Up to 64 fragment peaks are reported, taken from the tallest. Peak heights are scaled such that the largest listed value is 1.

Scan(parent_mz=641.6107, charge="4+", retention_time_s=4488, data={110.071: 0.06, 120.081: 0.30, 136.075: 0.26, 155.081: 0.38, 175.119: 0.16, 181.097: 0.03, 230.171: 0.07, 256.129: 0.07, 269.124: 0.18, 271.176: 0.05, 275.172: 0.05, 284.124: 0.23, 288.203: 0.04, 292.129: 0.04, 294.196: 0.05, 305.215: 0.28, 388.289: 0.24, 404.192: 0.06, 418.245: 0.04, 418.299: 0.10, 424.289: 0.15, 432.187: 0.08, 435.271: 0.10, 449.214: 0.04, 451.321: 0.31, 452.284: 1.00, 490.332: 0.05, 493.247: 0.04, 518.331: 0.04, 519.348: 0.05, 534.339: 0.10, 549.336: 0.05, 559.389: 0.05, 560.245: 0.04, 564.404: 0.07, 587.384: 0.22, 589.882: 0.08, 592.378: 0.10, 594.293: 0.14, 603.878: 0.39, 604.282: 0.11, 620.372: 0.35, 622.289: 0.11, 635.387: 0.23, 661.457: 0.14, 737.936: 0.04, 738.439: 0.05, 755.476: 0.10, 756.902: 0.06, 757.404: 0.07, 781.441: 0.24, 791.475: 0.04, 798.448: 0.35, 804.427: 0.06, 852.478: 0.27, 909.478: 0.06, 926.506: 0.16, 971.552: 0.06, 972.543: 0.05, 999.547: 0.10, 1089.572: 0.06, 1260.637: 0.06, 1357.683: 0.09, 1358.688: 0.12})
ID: (+304.21)-FPAPGK(+304.21)PGNYQYTVFLR
Posterior probability: 99%
Chemical formula: C110[13C]14H185N25[15N]4O29; Explained intensity: 67%; Protein's organism: Homo sapiens
Assignments:
452.284 b1
603.878 b6 2+
155.081 int. PG
798.448 y6
620.372 b3
120.081 imm(F)
305.215 whole tag
136.075 imm(Y)
635.387 y5
587.384 int. PGK(+304.21)
269.124 int. PGN
175.119 y1
926.506 y7
424.289 a1
1358.688 y11 M+1
435.271 y3
999.547 y15-NH3 2+
755.476 int. PAPGK(+304.21)
534.339 y4
592.378 a3
1357.683 y11
432.187 int. PGNY
1089.572 y8
1260.637 y10
909.478 y7-NH3
972.543 y14 2+
738.439 b9 2+ M+1
271.176 y2-NH3
490.332 int. GK(+304.21)
549.336 b2
737.936 b9 2+
418.245 y3-NH3
560.245 int. PGNYQ
292.129 int. YQ
288.203 y2

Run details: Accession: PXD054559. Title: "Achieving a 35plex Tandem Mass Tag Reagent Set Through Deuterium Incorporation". The biological material was derived from Homo sapiens. The sample: material: cells. Proteolysis: trypsin. The fragments were produced by HCD.